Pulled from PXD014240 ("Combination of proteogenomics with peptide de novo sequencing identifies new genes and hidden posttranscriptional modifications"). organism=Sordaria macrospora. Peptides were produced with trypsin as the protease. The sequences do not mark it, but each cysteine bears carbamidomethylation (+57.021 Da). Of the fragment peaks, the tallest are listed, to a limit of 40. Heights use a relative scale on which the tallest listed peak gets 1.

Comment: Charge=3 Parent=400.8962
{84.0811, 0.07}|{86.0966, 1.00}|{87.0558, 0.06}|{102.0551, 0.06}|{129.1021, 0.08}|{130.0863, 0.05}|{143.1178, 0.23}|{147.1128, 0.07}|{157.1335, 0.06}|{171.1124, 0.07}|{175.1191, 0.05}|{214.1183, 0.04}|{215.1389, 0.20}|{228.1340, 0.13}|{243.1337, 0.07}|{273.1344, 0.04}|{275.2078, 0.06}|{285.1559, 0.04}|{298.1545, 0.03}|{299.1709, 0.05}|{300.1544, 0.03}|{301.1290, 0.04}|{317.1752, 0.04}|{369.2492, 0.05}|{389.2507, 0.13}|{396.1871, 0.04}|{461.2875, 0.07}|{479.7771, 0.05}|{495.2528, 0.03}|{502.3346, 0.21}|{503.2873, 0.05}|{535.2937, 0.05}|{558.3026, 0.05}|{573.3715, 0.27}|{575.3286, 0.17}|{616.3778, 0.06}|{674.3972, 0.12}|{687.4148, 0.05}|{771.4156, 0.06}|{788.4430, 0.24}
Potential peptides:
1. LEGLNVNWKK [0.99]
Elemental formula: C55H89N15O15
Precursor mass error: +0.4 ppm
Explained intensity: 73%
Taxon: Sordaria macrospora
Observed mass: 1199.667 Da
Stretches of unproven order: L1-E2
Ion assignments: L/I immonium (86.0966), y6 (788.4430), internal GL-CO (143.1178), a2 (215.1389), y4 (575.3286), internal LN (228.1340), y5 (674.3972), y1-H2O (129.1021), y1 (147.1128), b2 (243.1337), y3 (461.2875), internal GL (171.1124), K-NH3 immonium (84.0811), y6-NH3 (771.4156), E immonium (102.0551), N immonium (87.0558), y2 (275.2078), y8++ (479.7771), y1-NH3 (130.0863), y4-NH3 (558.3026), y9-H2O++ (535.2937), internal NV (214.1183), internal NW (301.1290), internal GLN (285.1559), internal NW-CO (273.1344), b3 (300.1544)